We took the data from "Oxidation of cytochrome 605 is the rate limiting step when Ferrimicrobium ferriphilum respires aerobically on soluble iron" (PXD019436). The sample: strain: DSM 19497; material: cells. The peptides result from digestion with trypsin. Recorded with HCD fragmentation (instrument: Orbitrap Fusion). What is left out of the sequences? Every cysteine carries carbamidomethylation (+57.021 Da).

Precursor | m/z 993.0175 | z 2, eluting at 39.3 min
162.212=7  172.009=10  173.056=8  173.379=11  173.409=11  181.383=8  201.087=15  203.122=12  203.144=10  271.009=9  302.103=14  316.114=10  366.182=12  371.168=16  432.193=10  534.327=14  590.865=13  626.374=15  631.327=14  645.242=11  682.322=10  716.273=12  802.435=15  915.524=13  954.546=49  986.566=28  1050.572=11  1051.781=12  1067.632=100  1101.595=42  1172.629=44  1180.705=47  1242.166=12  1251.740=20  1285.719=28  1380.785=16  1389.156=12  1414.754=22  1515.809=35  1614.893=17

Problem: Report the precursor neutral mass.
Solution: 1984.020 Da, which is the difference m/z − 1.00728 multiplied by 2.

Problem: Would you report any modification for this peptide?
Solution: Yes. Modification list: deamidation on N9.

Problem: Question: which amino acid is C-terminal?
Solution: Arginine (R).

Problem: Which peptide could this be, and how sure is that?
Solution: NQQVTELAN(+0.98)ALTEVLNAR, 0.99

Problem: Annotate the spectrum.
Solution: 371.168 is b3, 682.322 is b6-H2O, 802.435 is y7, 915.524 is y8, 986.566 is y9, 1101.595 is y10, 1172.629 is y11, 1285.719 is y12, 1414.754 is y13, 1515.809 is y14, 1614.893 is y15

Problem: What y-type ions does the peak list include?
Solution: y7, y8, y9, y10, y11, y12, y13, y14 and y15.

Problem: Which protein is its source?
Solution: Uncharacterized protein (FEAC_02540, A0A0D8FYU5), residues 276 to 293.

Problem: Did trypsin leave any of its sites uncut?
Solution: Count: 0.